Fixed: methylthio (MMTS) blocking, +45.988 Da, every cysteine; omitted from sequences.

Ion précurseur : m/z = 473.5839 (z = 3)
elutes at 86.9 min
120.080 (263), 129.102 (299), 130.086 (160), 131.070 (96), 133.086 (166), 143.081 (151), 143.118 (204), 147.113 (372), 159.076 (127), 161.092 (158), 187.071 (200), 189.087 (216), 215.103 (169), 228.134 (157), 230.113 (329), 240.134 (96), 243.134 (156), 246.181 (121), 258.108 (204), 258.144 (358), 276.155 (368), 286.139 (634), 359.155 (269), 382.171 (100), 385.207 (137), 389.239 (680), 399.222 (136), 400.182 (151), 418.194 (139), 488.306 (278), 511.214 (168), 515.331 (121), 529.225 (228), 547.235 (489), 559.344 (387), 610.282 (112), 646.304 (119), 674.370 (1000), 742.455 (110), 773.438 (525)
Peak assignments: {"674.37": "y6", "389.24": "y3", "286.14": "internal-VDA", "773.44": "y7", "547.24": "b5", "559.34": "y5", "147.11": "y1", "276.16": "y2", "258.14": "y2-H2O", "230.11": "internal-TQ", "129.10": "y1-H2O", "488.31": "y4", "359.16": "internal-TQE", "529.23": "b5-H2O", "189.09": "b2", "258.11": "internal-QE", "187.07": "internal-DA", "215.10": "internal-VD", "130.09": "y1-NH3", "161.09": "a2", "243.13": "internal-LE", "400.18": "b4-H2O", "418.19": "b4", "385.21": "internal-VVDA", "399.22": "internal-DAVL", "159.08": "internal-DA-CO", "646.30": "b6"}
Match: STTQEVVDAVLEK 99%
Calculated monoisotopic mass: 1417.7300 Da | Error: -0.1 ppm | From protein: Isopropylmalate dehydrogenase-like domain-containing protein (AXG93_1913s1520, A0A176WIK8) | Protein positions: 375-387 | Species: Marchantia polymorpha | Measured neutral mass: 1417.730 Da | Cleavage: one end was not made by the enzyme

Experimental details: In terms of species, the sample is from Marchantia polymorpha. The protein sample was treated with trypsin for digestion. How were the spectra acquired? On Orbitrap Exploris 480, using HCD.